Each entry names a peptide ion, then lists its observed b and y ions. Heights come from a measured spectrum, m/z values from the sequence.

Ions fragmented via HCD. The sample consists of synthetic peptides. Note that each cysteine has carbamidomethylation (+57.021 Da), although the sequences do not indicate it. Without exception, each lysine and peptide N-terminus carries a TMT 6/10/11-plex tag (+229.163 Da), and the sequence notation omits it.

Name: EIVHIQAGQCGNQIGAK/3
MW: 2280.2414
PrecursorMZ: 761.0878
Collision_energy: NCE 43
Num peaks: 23
354.716 539 b4^2
359.213 270 b1
376.276 250 y1
411.258 90 b5^2
447.313 100 y2
472.297 500 b2
475.287 160 b6^2
504.334 539 y3
510.806 60 b7^2
539.316 50 b8^2
571.365 999 b3
603.346 20 b9^2
617.418 170 y4
708.424 450 b4
745.477 30 y5
821.508 110 b5
859.520 20 y6
916.541 30 y7
949.567 50 b6
1020.604 20 b7
1076.572 20 y8
1077.625 10 b8
1261.652 10 y10

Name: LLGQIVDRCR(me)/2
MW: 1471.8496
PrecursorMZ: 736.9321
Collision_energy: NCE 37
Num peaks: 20
189.135 549 y1
343.254 999 b1
349.165 180 y2
456.338 490 b2
505.266 799 y3
509.267 50 y8^2
513.360 210 b3
562.853 180 b8^2
565.809 80 y9^2
620.293 40 y4
641.418 509 b4
642.868 220 b9^2
754.502 350 b5
832.446 40 y6
853.571 160 b6
960.504 50 y7
968.598 839 b7
1017.526 70 y8
1124.699 70 b8
1130.610 90 y9

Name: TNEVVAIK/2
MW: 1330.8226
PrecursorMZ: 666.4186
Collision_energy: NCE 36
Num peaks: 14
331.218 360 b1
376.276 979 y1
445.261 210 b2
489.360 480 y2
560.397 939 y3
574.303 999 b3
659.465 739 y4
673.372 999 b4
758.534 420 y5
772.440 929 b5
843.477 949 b6
887.576 150 y6
956.561 519 b7
1001.619 290 y7

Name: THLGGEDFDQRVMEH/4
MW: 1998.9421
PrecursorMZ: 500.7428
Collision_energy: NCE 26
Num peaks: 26
156.077 333 y1
234.642 123 b2^2
285.119 35 y2
291.184 88 b3^2
319.695 88 b4^2
331.218 18 b1
348.206 35 b5^2
400.198 999 y6^2
412.727 88 b6^2
416.160 18 y3
468.277 666 b2
470.240 245 b7^2
511.565 105 y13^3
528.937 53 b12^3
531.245 140 y8^2
543.775 35 b8^2
572.617 70 b13^3
581.361 35 b3
588.759 53 y9^2
601.288 876 b9^2
615.631 280 b14^3
638.382 18 b4
653.280 35 y10^2
681.791 158 y11^2
710.302 561 y12^2
766.844 53 y13^2

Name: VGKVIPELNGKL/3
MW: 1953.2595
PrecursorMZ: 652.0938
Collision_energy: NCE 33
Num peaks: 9
421.797 230 b4^2
478.339 999 b5^2
500.305 77 y7^2
546.381 77 y3
591.387 154 b7^2
647.929 77 b8^2
660.424 77 y4
773.508 77 y5
999.604 307 y7